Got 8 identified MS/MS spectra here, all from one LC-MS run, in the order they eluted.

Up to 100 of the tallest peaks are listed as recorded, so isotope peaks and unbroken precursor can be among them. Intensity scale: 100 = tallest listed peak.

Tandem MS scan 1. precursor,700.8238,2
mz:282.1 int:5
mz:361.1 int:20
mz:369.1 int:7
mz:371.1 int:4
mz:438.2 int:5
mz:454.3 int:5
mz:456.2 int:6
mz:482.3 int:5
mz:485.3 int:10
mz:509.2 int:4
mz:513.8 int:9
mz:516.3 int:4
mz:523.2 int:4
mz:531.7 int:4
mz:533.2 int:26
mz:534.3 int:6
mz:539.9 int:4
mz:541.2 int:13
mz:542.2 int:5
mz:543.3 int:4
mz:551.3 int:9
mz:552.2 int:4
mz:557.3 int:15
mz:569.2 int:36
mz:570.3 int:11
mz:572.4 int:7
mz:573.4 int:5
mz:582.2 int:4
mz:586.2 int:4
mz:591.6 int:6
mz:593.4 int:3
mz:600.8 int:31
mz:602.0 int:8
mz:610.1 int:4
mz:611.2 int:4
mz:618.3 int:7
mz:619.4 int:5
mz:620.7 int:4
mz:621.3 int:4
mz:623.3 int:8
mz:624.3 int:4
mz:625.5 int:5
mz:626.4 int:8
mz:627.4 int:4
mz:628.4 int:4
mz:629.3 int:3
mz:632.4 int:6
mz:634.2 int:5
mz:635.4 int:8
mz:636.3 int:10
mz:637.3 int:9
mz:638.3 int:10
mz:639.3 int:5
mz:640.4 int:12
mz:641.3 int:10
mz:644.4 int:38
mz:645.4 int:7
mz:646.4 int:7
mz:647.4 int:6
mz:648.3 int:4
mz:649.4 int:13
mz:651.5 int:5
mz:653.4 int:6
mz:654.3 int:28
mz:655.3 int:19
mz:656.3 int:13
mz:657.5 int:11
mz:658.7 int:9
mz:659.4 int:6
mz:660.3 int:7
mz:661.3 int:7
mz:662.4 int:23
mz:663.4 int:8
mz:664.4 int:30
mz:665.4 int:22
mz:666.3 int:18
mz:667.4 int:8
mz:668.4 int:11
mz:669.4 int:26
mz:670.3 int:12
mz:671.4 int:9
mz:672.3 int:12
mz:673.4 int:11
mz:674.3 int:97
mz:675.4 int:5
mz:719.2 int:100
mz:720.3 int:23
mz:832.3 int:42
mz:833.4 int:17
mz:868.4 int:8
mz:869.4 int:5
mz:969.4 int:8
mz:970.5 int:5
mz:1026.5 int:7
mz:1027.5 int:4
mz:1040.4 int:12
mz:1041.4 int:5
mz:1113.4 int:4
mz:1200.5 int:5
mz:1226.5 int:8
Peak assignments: 361.1 -> y3 | 533.2 -> y5 | 719.2 -> y7 | 832.3 -> y8 | 969.4 -> y9 | 485.3 -> y9++ | 1026.5 -> y10 | 513.8 -> y10++ | 1113.4 -> y11 | 557.3 -> y11++ | 1200.5 -> y12 | 600.8 -> y12++ | 644.4 -> y13++ | 569.2 -> b6 | 868.4 -> b9 | 1040.4 -> b11 | 1226.5 -> b13 | 635.4 -> y13-H2O++ | 551.3 -> b6-H2O | 664.4 -> b7-H2O | 541.2 -> a6 | 654.3 -> a7 | 534.3 -> y5 isotope | 552.2 -> b6-H2O isotope | 570.3 -> b6 isotope | 720.3 -> y7 isotope | 833.4 -> y8 isotope | 869.4 -> b9 isotope | 970.5 -> y9 isotope | 1027.5 -> y10 isotope | 1041.4 -> b11 isotope
Likeliest peptide: ISSSGHIGEGDADR
Posterior probability: 99%

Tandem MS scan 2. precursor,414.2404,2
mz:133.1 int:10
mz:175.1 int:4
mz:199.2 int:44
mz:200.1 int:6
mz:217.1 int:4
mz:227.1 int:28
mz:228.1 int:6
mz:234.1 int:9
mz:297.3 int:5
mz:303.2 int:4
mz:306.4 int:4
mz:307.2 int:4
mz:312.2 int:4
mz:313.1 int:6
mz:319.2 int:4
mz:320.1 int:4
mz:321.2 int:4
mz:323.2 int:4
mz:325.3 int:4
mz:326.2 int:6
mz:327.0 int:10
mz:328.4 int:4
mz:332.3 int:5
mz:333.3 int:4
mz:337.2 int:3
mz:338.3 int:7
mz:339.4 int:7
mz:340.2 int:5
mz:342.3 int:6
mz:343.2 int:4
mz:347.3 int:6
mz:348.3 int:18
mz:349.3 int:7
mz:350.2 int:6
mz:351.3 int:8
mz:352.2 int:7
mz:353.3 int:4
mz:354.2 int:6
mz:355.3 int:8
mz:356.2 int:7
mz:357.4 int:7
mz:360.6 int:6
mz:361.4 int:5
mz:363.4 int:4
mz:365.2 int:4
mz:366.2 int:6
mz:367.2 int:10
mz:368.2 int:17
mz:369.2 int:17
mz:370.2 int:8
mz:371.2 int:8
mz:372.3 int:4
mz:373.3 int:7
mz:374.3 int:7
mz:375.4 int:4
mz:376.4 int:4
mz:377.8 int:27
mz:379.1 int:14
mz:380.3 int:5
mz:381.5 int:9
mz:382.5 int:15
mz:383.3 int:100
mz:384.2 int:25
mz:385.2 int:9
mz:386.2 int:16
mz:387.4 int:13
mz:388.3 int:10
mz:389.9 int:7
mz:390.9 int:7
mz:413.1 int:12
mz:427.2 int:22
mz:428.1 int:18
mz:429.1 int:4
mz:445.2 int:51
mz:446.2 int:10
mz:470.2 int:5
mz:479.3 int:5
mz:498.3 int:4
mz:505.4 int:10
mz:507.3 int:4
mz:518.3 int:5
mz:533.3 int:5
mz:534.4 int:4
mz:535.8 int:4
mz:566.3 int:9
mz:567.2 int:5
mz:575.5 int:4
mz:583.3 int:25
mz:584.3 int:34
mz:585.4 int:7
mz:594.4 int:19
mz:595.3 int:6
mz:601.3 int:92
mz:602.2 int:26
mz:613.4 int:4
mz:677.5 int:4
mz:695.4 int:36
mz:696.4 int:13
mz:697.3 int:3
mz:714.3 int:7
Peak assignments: 133.1 -> y1 | 234.1 -> y2 | 445.2 -> y4 | 601.3 -> y5 | 227.1 -> b2 | 383.3 -> b3 | 594.4 -> b5 | 695.4 -> b6 | 217.1 -> y2-NH3 | 427.2 -> y4-H2O | 583.3 -> y5-H2O | 584.3 -> y5-NH3 | 365.2 -> b3-H2O | 366.2 -> b3-NH3 | 677.5 -> b6-H2O | 199.2 -> a2 | 355.3 -> a3 | 348.3 -> y3 or b6++ | 384.2 -> b3 isotope | 446.2 -> y4 isotope | 585.4 -> y5-NH3 isotope | 595.3 -> b5 isotope | 602.2 -> y5 isotope
Likeliest peptide: LIRPNTN
Posterior probability: 99%

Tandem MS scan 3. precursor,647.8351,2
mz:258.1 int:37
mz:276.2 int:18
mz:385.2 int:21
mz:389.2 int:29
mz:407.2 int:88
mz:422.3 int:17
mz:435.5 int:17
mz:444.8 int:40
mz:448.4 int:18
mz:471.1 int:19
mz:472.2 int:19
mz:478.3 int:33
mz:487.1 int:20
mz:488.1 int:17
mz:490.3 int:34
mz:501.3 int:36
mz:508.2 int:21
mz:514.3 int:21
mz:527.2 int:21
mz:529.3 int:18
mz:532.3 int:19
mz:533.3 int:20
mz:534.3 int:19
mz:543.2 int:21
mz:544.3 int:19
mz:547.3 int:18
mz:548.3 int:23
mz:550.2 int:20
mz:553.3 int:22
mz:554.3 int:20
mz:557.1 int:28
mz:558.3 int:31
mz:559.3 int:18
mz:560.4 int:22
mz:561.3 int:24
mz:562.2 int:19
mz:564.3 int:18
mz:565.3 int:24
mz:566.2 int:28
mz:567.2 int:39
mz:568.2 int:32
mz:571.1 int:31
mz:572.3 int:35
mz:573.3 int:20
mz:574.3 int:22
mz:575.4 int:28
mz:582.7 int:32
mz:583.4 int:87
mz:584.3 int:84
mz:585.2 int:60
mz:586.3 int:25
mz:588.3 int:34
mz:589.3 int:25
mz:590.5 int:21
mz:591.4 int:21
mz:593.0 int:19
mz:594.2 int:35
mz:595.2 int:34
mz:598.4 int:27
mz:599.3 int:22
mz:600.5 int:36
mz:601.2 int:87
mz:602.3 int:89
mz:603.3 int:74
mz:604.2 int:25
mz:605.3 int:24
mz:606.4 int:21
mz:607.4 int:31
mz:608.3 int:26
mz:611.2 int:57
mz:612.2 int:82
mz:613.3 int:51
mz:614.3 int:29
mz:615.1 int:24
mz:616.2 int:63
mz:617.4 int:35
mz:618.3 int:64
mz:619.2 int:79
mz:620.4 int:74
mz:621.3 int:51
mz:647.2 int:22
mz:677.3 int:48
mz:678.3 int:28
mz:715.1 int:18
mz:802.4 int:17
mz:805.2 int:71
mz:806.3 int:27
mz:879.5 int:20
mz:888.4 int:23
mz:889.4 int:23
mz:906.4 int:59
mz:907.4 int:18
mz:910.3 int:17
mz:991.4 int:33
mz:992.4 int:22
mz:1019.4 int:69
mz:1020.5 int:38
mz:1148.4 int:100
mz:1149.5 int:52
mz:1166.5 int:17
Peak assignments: 276.2 -> y2 | 389.2 -> y3 | 490.3 -> y4 | 618.3 -> y5 | 910.3 -> y7 | 591.4 -> y9++ | 385.2 -> b3 | 548.3 -> b4 | 677.3 -> b5 | 906.4 -> b7 | 1019.4 -> b8 | 1148.4 -> b9 | 888.4 -> b7-H2O | 889.4 -> b7-NH3 | 678.3 -> b5 isotope | 907.4 -> b7 isotope | 1020.5 -> b8 isotope | 1149.5 -> b9 isotope
Likeliest peptide: IRDYEQTLEK
Posterior probability: 99%

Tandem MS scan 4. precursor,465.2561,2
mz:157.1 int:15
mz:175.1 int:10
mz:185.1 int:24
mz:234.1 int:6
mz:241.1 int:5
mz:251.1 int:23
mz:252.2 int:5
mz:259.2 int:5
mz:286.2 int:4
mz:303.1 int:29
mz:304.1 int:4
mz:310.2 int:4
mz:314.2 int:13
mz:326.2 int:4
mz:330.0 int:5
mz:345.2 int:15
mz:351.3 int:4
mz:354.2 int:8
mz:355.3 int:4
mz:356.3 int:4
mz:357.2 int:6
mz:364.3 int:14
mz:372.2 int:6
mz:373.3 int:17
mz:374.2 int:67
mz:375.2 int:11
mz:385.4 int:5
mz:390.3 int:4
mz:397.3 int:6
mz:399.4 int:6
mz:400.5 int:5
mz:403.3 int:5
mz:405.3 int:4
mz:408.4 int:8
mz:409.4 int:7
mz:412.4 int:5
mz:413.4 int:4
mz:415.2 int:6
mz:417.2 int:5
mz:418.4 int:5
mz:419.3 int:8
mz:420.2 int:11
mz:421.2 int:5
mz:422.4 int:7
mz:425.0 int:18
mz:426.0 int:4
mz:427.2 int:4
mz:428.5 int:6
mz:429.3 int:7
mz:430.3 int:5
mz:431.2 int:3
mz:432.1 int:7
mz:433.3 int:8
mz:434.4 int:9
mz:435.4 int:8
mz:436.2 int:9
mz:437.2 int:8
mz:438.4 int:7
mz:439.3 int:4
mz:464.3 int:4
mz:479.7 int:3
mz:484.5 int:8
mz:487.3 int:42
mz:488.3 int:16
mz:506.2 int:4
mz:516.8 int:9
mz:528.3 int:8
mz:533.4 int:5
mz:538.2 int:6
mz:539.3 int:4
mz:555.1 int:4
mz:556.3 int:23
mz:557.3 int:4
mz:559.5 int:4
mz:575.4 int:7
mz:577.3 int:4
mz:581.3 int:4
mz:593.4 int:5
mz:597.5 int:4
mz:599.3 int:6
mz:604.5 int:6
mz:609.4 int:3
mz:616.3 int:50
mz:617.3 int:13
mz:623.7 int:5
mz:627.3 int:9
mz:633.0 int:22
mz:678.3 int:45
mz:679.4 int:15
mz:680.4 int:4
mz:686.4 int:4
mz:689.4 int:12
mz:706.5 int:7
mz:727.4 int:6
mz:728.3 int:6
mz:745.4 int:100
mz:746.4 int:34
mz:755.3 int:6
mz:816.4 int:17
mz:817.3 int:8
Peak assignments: 175.1 -> y1 | 303.1 -> y2 | 374.2 -> y3 | 487.3 -> y4 | 616.3 -> y5 | 745.4 -> y6 | 373.3 -> y6++ | 816.4 -> y7 | 185.1 -> b2 | 314.2 -> b3 | 556.3 -> b5 | 627.3 -> b6 | 755.3 -> b7 | 728.3 -> y6-NH3 | 609.4 -> b6-H2O | 157.1 -> a2 or y1-H2O | 375.2 -> y3 isotope | 488.3 -> y4 isotope | 557.3 -> b5 isotope | 617.3 -> y5 isotope | 746.4 -> y6 isotope | 817.3 -> y7 isotope
Likeliest peptide: LAEELAQR
Posterior probability: 99%

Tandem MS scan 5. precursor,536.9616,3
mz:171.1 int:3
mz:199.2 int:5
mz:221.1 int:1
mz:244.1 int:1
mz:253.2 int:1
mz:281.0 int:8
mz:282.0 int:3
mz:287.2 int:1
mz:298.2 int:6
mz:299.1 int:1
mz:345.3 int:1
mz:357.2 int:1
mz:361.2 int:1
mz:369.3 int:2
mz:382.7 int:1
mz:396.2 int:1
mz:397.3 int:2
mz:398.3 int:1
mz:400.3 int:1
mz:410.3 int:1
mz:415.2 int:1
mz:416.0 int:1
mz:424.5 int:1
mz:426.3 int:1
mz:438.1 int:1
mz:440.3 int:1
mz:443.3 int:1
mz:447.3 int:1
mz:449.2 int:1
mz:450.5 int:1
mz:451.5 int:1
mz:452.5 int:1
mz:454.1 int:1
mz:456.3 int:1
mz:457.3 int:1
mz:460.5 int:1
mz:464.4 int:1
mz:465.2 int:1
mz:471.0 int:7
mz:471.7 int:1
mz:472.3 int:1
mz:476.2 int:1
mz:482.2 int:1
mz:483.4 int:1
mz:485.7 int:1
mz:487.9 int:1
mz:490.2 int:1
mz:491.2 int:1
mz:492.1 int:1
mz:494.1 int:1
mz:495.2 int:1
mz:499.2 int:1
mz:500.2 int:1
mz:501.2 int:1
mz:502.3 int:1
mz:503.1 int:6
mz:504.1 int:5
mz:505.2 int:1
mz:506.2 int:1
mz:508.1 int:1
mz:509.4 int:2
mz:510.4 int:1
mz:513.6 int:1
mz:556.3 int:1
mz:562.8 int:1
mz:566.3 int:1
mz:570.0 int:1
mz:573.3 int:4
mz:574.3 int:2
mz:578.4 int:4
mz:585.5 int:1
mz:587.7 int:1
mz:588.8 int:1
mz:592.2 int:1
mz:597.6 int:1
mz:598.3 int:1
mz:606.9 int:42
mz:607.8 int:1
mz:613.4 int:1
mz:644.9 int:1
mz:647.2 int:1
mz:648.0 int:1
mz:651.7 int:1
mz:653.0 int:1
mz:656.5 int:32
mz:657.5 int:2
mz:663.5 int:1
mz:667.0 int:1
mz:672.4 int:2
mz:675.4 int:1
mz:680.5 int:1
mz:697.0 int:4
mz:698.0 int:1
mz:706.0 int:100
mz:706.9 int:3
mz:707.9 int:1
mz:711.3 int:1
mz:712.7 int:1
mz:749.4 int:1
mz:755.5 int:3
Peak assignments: 578.4 -> y11++ | 606.9 -> y12++ | 656.5 -> y13++ | 706.0 -> y14++ | 755.5 -> y15++ | 199.2 -> b2 | 298.2 -> b3 | 397.3 -> b4 | 697.0 -> y14-H2O++ | 171.1 -> a2 | 398.3 -> b4 isotope
Likeliest peptide: VVVVGSGAVDHTALER
Posterior probability: 99%

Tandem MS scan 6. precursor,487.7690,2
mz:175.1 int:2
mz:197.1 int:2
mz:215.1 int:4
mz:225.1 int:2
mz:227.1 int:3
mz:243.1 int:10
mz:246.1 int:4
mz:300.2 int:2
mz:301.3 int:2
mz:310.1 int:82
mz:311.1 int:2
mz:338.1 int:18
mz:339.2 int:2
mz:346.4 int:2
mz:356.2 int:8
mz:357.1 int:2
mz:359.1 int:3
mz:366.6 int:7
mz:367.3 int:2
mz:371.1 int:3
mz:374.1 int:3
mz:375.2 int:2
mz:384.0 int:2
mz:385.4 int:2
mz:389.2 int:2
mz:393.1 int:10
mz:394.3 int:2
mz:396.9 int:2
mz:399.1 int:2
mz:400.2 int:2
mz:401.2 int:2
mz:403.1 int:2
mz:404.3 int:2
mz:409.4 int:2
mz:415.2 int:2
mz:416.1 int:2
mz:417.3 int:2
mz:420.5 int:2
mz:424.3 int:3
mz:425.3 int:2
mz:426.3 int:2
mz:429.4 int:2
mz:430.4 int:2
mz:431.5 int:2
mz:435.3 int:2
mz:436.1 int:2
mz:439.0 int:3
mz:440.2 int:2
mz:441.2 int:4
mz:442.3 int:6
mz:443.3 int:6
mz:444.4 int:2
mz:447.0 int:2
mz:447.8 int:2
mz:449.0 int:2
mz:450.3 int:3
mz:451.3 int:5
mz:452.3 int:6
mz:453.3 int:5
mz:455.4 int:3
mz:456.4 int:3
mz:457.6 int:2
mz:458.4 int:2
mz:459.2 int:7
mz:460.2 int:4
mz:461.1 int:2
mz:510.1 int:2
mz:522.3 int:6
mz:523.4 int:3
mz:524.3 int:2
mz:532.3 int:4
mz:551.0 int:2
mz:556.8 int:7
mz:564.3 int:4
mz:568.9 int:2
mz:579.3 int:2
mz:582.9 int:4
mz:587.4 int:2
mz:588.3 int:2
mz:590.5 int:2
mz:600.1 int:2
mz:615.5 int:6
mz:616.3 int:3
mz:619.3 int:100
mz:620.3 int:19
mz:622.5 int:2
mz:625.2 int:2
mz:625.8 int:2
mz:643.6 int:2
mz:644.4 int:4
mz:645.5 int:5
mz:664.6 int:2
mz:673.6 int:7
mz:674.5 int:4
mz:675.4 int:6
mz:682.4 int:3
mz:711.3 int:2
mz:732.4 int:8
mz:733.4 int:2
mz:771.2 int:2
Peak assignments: 246.1 -> y2 | 393.1 -> y3 | 619.3 -> y5 | 310.1 -> y5++ | 732.4 -> y6 | 243.1 -> b2 | 356.2 -> b3 | 225.1 -> b2-H2O | 338.1 -> b3-H2O | 564.3 -> b5-H2O | 711.3 -> b6-H2O | 215.1 -> a2 | 357.1 -> b3 isotope | 394.3 -> y3 isotope | 620.3 -> y5 isotope | 733.4 -> y6 isotope
Likeliest peptide: ELLPEFAR
Posterior probability: 99%

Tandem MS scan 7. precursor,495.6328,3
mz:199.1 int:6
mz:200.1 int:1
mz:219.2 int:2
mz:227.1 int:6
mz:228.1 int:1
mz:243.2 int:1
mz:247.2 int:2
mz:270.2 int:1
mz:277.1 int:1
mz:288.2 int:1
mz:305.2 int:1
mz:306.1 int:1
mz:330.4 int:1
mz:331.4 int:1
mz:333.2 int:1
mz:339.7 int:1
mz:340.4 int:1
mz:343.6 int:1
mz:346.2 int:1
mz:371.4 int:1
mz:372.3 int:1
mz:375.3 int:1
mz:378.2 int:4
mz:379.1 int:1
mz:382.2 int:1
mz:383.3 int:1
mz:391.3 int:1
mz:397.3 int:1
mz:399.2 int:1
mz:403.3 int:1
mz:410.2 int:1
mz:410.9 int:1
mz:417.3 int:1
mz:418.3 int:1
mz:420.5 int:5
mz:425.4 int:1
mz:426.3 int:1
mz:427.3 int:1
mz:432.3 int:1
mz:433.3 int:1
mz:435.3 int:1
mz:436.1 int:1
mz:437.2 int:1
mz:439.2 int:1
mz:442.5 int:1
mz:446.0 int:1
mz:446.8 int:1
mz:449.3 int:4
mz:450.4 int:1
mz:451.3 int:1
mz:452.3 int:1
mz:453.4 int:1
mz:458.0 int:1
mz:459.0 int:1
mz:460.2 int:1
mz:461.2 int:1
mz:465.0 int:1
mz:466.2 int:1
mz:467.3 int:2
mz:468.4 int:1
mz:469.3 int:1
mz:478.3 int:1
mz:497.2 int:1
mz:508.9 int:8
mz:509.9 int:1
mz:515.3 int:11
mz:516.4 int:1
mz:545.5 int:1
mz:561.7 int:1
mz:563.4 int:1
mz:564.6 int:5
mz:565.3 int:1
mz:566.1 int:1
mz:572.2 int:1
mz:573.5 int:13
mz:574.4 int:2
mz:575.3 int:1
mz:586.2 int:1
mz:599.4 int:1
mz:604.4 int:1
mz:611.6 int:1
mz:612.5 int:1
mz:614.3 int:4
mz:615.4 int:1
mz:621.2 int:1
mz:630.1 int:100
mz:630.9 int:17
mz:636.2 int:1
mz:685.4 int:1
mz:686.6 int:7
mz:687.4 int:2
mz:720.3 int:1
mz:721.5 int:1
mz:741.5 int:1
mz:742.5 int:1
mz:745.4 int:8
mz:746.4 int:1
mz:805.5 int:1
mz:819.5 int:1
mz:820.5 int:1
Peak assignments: 508.9 -> y8++ | 573.5 -> y9++ | 630.1 -> y10++ | 420.5 -> y10+++ | 686.6 -> y11++ | 227.1 -> b2 | 199.1 -> a2
Likeliest peptide: ILLEFKPNLELR
Posterior probability: 99%

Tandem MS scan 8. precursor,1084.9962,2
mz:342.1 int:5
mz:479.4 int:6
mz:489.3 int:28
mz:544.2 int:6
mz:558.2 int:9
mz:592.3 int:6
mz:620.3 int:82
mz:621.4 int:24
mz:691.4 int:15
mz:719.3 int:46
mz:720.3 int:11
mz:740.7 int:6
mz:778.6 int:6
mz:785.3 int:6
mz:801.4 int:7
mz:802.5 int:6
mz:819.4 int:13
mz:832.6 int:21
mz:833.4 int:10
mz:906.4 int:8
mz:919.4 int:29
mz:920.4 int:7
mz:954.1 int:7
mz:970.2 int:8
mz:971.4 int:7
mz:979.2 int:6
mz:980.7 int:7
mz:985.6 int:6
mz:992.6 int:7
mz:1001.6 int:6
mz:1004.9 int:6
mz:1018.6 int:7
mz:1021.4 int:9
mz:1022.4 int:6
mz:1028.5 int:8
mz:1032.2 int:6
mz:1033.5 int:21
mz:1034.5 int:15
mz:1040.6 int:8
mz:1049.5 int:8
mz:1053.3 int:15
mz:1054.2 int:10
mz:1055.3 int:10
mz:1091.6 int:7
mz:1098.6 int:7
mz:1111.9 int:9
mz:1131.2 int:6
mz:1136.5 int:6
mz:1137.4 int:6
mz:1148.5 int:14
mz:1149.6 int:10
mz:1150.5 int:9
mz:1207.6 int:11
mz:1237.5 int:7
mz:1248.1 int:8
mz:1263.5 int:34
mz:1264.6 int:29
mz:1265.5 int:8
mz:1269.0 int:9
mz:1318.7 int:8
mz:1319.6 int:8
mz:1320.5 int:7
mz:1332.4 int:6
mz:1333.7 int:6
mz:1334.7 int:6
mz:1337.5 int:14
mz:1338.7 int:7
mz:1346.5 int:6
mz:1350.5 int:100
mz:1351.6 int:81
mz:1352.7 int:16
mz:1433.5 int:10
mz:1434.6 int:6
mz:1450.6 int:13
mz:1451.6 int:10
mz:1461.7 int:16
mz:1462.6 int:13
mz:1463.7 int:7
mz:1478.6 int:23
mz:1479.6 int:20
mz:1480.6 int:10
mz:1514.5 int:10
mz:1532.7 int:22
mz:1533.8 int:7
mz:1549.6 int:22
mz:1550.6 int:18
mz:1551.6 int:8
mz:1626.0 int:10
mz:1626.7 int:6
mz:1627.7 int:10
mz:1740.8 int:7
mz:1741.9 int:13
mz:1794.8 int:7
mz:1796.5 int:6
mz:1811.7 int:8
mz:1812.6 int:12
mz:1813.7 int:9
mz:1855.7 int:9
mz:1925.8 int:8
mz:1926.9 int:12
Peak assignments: 489.3 -> y4 | 620.3 -> y5 | 719.3 -> y6 | 832.6 -> y7 | 919.4 -> y8 | 1033.5 -> y9 | 1148.5 -> y10 | 1263.5 -> y11 | 1350.5 -> y12 | 1478.6 -> y13 | 1740.8 -> y15 | 1855.7 -> y16 | 1028.5 -> y18++ | 544.2 -> b5 | 691.4 -> b6 | 819.4 -> b7 | 906.4 -> b8 | 1021.4 -> b9 | 1136.5 -> b10 | 1337.5 -> b12 | 1450.6 -> b13 | 1549.6 -> b14 | 1811.7 -> b16 | 1925.8 -> b17 | 1461.7 -> y13-NH3 | 801.4 -> b7-H2O | 1433.5 -> b13-NH3 | 1532.7 -> b14-NH3 | 1794.8 -> b16-NH3 | 621.4 -> y5 isotope | 720.3 -> y6 isotope | 833.4 -> y7 isotope | 920.4 -> y8 isotope | 1022.4 -> b9 isotope | 1034.5 -> y9 isotope | 1149.6 -> y10 isotope | 1264.6 -> y11 isotope | 1351.6 -> y12 isotope | 1434.6 -> b13-NH3 isotope | 1451.6 -> b13 isotope | 1462.6 -> y13-NH3 isotope | 1479.6 -> y13 isotope | 1533.8 -> b14-NH3 isotope | 1550.6 -> b14 isotope
Likeliest peptide: LVTDDFQSDDNSLVMMNPK
Posterior probability: 99%

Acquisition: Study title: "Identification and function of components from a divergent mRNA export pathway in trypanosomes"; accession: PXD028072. Source species: Trypanosoma cruzi Dm28c. Sample details: strain: Dm28c; genotype: wild type. Protease used: trypsin. Spectra from LTQ Orbitrap XL ETD. Fragment tolerance: 0.5 m/z.